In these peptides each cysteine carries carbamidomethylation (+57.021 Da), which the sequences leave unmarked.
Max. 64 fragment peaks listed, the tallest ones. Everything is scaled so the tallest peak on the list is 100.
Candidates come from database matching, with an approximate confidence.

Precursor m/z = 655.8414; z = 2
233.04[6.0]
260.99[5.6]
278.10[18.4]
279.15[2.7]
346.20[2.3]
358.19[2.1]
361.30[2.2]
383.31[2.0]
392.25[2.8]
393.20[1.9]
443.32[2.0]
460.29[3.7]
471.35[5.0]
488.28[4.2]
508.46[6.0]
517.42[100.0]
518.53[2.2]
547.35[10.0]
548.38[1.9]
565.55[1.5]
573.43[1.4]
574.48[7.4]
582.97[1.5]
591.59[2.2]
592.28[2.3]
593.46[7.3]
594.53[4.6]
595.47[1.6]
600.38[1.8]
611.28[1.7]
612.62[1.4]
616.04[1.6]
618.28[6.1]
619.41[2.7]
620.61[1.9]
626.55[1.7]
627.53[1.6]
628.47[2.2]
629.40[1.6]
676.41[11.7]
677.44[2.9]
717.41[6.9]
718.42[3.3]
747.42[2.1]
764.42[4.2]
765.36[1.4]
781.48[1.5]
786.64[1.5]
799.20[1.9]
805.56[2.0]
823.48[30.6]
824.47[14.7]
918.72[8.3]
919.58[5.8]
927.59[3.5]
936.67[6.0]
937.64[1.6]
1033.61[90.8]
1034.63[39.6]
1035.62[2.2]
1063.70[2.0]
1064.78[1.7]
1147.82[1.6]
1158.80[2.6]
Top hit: YNPLFEWITK
Posterior probability: 99%
Next best: none close
Calculated monoisotopic mass: 1309.6707 Da; Mass error: -1.9 ppm; Matched intensity: 77%; Cleavages seen: 7 of 9; Source protein: Uncharacterized protein (mhp313, Q600Z0); Position in protein: 226-235; Species: Mesomycoplasma hyopneumoniae; Observed mass: 1309.668 Da; Peptide ends: one end was not made by the enzyme
Explained peaks: b2-NH3+ (260.99), b2+ (278.10), b3-NH3+ (358.19), y3+ (361.30), a4+ (460.29), b4-NH3+ (471.35), b4+ (488.28), y8++ (517.42), y4+ (547.35), y4+ isotope (548.38), y9++ (574.48), b5-NH3+ (618.28), b5-NH3+ isotope (619.41), y5+ (676.41), y5+ isotope (677.44), b6-NH3+ (747.42), b6+ (764.42), b6+ isotope (765.36), y6+ (823.48), y6+ isotope (824.47), y7+ (936.67), y7+ isotope (937.64), y8+ (1033.61), y8+ isotope (1034.63)

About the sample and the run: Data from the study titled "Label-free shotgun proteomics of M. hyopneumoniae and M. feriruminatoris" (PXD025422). The study covers Mesomycoplasma hyopneumoniae 232 and Mycoplasma feriruminatoris. Digestion was done with trypsin. Fragmentation was carried out by CID, with LTQ Orbitrap Velos as the instrument. Low-resolution MS/MS; allow 0.5 m/z on fragment masses.